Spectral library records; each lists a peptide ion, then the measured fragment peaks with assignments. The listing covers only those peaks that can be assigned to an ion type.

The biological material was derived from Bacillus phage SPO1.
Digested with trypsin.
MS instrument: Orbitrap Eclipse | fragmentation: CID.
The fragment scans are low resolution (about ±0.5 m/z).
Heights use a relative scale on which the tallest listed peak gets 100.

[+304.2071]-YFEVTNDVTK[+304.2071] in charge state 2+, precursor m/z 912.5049
451.13	43	y1
468.11	42	b1
552.12	57	y2
587.13	7	a2
615.17	29	b2
651.12	93	y3
652.11	18	y3 isotope
744.08	73	b3
745.10	14	b3 isotope
766.30	27	y4
815.07	8	a4
843.13	71	b4
844.31	15	b4 isotope
880.16	47	y5
881.20	15	y5 isotope
944.16	22	b5
981.23	65	y6
982.22	23	y6 isotope
1058.10	16	b6
1080.26	39	y7
1081.12	8	y7 isotope
1173.22	100	b7
1174.24	42	b7 isotope
1209.33	24	y8
1210.18	13	y8 isotope
1272.25	39	b8
1273.18	22	b8 isotope
1356.34	59	y9
1357.35	24	y9 isotope
1373.31	21	b9
1374.42	20	b9 isotope
Est. probability: 0.99

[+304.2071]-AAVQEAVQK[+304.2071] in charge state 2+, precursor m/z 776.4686
376.25	44	b1
447.17	45	b2
451.18	100	y1
452.20	35	y1 isotope
546.23	60	b3
561.39	25	y2-H2O
562.20	34	y2-NH3
563.26	17	y2-NH3 isotope
579.15	57	y2
580.12	26	y2 isotope
678.14	18	y3
749.13	63	y4
803.34	24	b5
874.18	46	b6
878.17	16	y5
1006.32	35	y6
1101.38	22	b8
Est. probability: 0.99

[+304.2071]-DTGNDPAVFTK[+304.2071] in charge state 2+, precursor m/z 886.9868
420.14	10	b1
451.20	14	y1
452.15	2	y1 isotope
521.06	3	b2
552.31	9	y2
692.17	4	b4
699.17	30	y3
700.23	3	y3 isotope
789.10	3	b5-H2O
790.20	3	b5-NH3
798.23	7	y4
807.17	100	b5
808.22	12	b5 isotope
869.05	9	y5
948.31	3	y6-H2O
966.34	93	y6
967.48	7	y6 isotope
975.41	9	b7
1057.46	2	b8-NH3
1074.39	25	b8
1081.44	4	y7
1221.31	7	b9
1304.45	2	b10-H2O
1322.35	4	b10
1353.51	10	y10
1354.35	4	y10 isotope
Est. probability: 0.99